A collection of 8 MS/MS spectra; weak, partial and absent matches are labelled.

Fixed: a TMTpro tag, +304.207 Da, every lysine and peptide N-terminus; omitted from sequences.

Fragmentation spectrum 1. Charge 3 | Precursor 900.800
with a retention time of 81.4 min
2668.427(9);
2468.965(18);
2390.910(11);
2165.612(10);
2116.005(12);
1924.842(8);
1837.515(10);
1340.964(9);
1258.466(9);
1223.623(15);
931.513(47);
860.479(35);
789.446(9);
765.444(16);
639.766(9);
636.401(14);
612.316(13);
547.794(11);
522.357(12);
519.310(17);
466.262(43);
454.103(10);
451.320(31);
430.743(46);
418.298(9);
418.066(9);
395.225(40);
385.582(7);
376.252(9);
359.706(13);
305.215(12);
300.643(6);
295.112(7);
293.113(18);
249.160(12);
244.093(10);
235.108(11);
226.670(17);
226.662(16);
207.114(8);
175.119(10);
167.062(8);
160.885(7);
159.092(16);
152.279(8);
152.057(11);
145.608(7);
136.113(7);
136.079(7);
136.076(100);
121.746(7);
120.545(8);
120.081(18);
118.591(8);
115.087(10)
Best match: VN(deam)AQAAAYEYMAAYIENAK
How sure: near certain, 98%
Other contenders: -
Fragment assignments: 136.076 = imm(Y) | 931.513 = b7 | 860.479 = b6 | 451.320 = y1 | 519.310 = b2 | 765.444 = y4 | 1223.623 = b9 | 636.401 = y3 | 522.357 = y2 | 305.215 = tag ion | 789.446 = b5

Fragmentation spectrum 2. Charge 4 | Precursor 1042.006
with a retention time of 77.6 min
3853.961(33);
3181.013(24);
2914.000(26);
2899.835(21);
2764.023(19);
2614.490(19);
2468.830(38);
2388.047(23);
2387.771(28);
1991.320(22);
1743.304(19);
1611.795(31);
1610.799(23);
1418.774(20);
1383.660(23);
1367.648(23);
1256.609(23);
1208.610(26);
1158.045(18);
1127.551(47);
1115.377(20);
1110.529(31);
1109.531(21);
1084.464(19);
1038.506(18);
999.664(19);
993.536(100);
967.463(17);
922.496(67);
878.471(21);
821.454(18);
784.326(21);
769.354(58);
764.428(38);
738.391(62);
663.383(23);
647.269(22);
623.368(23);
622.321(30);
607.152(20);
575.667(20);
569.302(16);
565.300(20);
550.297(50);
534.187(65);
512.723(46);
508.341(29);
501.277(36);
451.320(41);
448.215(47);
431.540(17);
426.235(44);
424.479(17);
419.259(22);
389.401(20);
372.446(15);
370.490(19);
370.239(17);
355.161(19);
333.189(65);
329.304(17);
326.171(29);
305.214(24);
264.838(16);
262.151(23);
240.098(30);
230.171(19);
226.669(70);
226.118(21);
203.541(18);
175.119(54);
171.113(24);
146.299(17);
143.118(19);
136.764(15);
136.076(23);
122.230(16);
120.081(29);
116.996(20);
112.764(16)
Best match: MEGM(ox)TN(deam)GVAVGQQPSTGLSDISAQVQQYQQFLDASR picked at isotope +2
How sure: long shot, 35%
Other contenders: MEGM(ox)TNGVAVGQQPSTGLSDISAQVQQYQQFLDASR picked at isotope +3 - long shot, 35%; MEGM(ox)TNGVAVGQ(deam)QPSTGLSDISAQVQQYQQFLDASR picked at isotope +2 - long shot, 5%; MEGM(ox)TNGVAVGQQ(deam)PSTGLSDISAQVQQYQQFLDASR picked at isotope +2 - long shot, 5%
Deamidation and a 13C precursor both add about 1 Da.
Fragment assignments (best match): 333.189 = y3 | 769.354 = b4 | 175.119 = y1 | 448.215 = y4 | 1127.551 = y9 | 1110.529 = y9-NH3 | 1611.795 = y13 isotope | 622.321 = b3 | 120.081 = imm(F) | 305.214 = tag ion | 1383.660 = y11 | 136.076 = imm(Y) | 1610.799 = y13 | 262.151 = y2 | 1109.531 = y9-H2O | 565.300 = b2

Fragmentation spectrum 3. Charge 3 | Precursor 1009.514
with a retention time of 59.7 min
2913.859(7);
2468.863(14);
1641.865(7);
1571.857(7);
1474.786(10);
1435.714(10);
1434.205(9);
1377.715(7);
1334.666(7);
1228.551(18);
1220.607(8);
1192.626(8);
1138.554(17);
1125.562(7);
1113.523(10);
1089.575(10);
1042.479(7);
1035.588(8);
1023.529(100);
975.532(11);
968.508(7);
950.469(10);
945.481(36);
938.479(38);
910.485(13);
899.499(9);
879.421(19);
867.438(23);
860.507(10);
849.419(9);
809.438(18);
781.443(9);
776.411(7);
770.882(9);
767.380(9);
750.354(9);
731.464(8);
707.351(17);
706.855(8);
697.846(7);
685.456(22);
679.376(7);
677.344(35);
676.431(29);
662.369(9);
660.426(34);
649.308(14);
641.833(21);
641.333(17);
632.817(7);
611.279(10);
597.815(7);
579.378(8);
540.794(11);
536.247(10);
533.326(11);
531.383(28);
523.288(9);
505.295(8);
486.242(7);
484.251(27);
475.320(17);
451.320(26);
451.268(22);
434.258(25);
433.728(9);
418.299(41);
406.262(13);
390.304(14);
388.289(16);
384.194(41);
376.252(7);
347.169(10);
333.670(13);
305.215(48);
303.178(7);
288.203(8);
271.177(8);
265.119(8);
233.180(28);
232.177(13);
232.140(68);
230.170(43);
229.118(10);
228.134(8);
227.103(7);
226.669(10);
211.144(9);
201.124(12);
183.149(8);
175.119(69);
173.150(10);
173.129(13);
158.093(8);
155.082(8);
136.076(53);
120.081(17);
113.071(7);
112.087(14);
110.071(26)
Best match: EAGDVCYADVQKDGVGMVEYLR picked at isotope +1
How sure: near certain, 99%
Other contenders: -
Fragment assignments: 1023.529 = y9 | 175.119 = y1 | 136.076 = imm(Y) | 305.215 = tag ion | 677.344 = b4 | 434.258 = b1 | 867.438 = y7 | 451.268 = y3 | 879.421 = b6 | 1228.551 = b9 | 1138.554 = y10 | 112.087 = imm(R-NH3) | 406.262 = a1 | 1113.523 = b8 | 849.419 = y7-H2O | 899.499 = y13 2+ | 505.295 = b2 | 271.177 = y2-NH3 | 288.203 = y2 | 158.093 = y1-NH3 | 679.376 = y5 | 776.411 = b5 | 1042.479 = b7 | 1125.562 = y17 2+

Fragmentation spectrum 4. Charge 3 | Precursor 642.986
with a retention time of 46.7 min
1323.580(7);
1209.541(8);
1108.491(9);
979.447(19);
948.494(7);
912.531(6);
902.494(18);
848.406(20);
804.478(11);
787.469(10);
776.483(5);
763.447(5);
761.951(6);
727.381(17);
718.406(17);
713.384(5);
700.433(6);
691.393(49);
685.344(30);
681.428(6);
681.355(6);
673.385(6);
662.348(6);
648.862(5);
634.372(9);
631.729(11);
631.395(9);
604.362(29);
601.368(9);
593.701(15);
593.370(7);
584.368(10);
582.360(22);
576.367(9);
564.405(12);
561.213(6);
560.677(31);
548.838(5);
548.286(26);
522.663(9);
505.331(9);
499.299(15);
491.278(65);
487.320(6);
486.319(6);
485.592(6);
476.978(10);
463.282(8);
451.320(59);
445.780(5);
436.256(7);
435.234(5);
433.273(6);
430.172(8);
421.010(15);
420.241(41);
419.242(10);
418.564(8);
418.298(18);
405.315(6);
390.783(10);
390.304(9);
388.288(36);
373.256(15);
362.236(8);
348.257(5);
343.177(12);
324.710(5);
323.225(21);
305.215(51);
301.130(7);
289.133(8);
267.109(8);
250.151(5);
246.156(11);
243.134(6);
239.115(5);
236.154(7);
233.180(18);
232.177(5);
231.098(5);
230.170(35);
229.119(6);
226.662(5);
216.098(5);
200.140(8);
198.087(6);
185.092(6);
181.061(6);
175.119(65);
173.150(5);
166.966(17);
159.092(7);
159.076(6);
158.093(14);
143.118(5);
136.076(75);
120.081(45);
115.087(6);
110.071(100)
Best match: N(deam)AINTEMYHEIMR
How sure: near certain, 99%
Other contenders: -
Fragment assignments: 110.071 = imm(H) | 136.076 = imm(Y) | 175.119 = y1 | 491.278 = b2 | 305.215 = tag ion | 420.241 = b1 | 685.344 = y5 | 604.362 = b3 | 548.286 = y4 | 848.406 = y6 | 979.447 = y7 | 718.406 = b4 | 158.093 = y1-NH3 | 343.177 = y5 2+ | 419.242 = y3 | 1108.491 = y8 | 576.367 = a3 | 430.172 = int YHE | 1209.541 = y9 | 289.133 = y2-NH3 | 463.282 = a2 | 948.494 = b6 | 1323.580 = y10 | 561.213 = int EMYH

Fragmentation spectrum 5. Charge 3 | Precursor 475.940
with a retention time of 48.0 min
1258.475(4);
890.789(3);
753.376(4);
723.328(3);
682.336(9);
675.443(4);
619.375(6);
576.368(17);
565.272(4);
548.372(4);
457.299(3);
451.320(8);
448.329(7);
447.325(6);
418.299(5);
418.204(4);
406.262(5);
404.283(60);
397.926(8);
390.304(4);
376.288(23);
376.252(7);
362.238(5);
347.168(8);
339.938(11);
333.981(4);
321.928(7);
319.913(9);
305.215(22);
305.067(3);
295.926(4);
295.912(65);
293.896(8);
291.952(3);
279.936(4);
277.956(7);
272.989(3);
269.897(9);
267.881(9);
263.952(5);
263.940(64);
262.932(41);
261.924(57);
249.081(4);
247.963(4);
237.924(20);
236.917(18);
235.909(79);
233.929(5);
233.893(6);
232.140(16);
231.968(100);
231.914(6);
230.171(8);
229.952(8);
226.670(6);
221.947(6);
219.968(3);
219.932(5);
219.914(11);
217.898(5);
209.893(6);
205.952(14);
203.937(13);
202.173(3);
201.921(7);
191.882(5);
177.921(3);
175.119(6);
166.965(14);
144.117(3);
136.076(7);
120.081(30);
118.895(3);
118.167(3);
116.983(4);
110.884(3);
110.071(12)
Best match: TAVLTAFAN(deam)GR
How sure: toss-up, 60%
Other contenders: -
Fragment assignments: 120.081 = imm(F) | 305.215 = tag ion | 576.368 = b3 | 232.140 = y2 | 347.168 = y3 | 175.119 = y1 | 406.262 = b1 | 418.204 = y4 | 565.272 = y5 | 548.372 = a3

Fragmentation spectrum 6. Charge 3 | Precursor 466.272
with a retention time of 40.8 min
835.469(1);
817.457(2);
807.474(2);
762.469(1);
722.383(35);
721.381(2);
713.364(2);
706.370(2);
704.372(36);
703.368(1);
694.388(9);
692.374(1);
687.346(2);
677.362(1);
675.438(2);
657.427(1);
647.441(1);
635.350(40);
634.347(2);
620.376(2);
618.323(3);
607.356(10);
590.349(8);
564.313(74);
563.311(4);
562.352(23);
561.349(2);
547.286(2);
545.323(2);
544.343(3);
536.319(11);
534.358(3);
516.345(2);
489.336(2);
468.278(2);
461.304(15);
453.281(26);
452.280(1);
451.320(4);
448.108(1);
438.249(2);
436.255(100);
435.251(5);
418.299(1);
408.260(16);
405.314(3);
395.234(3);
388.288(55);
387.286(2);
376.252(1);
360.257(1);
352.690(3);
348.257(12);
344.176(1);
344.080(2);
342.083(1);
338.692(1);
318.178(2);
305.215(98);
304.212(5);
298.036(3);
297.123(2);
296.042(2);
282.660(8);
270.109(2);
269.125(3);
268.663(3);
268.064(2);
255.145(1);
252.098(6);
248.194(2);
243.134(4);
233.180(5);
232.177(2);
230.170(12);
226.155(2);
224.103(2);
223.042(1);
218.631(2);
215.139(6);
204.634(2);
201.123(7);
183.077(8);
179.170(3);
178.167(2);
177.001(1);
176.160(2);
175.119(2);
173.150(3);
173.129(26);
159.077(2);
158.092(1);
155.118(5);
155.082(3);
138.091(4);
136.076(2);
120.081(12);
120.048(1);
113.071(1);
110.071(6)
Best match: MQASIE(-h2o)K
How sure: very likely, 90%
Other contenders: -
Fragment assignments: 436.255 = b1 | 305.215 = tag ion | 564.313 = b2 | 635.350 = b3 | 704.372 = b4-H2O | 722.383 = b4 | 173.129 = int SI-CO | 562.352 = y2 | 408.260 = a1 | 536.319 = a2 | 607.356 = a3 | 694.388 = a4 | 201.123 = int SI | 451.320 = y1 | 618.323 = b3-NH3 | 544.343 = y2-H2O | 159.077 = int AS | 675.438 = y3 | 547.286 = b2-NH3 | 545.323 = y2-NH3 | 817.457 = b5-H2O | 807.474 = a5 | 762.469 = y4 | 835.469 = b5 | 657.427 = y3-H2O

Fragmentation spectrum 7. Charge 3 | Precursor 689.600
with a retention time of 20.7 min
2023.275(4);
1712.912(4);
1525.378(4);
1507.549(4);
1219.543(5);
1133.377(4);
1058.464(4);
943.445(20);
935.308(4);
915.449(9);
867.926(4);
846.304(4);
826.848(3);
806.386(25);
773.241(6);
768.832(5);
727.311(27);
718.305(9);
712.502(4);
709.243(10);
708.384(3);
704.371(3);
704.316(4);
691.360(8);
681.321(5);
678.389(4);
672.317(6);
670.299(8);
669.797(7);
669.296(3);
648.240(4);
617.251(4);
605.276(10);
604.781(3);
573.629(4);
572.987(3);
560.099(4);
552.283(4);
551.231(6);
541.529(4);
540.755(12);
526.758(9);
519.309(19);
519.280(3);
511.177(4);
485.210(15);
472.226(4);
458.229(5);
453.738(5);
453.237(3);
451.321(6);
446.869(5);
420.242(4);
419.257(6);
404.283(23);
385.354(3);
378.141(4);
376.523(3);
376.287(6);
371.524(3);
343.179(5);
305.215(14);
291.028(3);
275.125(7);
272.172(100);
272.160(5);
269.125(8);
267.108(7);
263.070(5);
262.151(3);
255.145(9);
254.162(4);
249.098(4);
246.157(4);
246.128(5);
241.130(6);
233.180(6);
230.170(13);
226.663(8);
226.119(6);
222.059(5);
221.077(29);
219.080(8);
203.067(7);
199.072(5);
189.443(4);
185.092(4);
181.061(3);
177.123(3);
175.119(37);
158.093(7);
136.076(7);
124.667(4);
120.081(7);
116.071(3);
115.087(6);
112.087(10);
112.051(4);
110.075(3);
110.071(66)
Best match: VN(deam)GDDHHEEDM(ox)DMSD
How sure: toss-up, 55%
Other contenders: VN(deam)GDDHHEEDMDM(ox)SD - toss-up, 40%
Localization is not certain.
Fragment assignments (best match): 110.071 = imm(H) | 221.077 = y2 | 727.311 = b10 2+ | 806.386 = b5 | 404.283 = b1 | 943.445 = b6 | 519.309 = b2 | 305.215 = tag ion | 540.755 = b7 2+ | 605.276 = b8 2+ | 915.449 = a6 | 718.305 = b10-H2O 2+ | 670.299 = b9 2+ isotope | 691.360 = b4 | 203.067 = y2-H2O | 669.797 = b9 2+ | 376.287 = a1 | 472.226 = b6 2+ | 511.177 = int HEED

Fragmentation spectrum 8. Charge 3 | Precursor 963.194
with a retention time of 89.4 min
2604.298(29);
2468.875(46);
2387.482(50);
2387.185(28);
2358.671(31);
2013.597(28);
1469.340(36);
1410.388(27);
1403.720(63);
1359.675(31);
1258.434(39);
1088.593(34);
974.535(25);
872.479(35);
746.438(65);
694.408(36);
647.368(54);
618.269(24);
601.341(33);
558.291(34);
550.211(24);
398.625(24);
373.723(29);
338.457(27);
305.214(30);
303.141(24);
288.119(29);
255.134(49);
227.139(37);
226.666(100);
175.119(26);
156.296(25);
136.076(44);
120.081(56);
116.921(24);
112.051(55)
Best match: IN(deam)NVIDNLIVAPGTFEVQIEEVR
How sure: toss-up, 45%
Other contenders: INN(deam)VIDNLIVAPGTFEVQIEEVR - toss-up, 45%
Localization is not certain.
Fragment assignments (best match): 746.438 = b4 | 1403.720 = y12 | 120.081 = imm(F) | 647.368 = b3 | 872.479 = y7 | 1088.593 = b7 | 305.214 = tag ion | 175.119 = y1

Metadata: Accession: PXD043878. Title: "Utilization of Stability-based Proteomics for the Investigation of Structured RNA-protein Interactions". The sample comes from Homo sapiens. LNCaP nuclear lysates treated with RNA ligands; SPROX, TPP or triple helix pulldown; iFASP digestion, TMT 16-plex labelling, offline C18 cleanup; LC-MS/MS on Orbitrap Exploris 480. The protease here was trypsin. Note that the data were acquired on Orbitrap Exploris 480 with HCD fragmentation.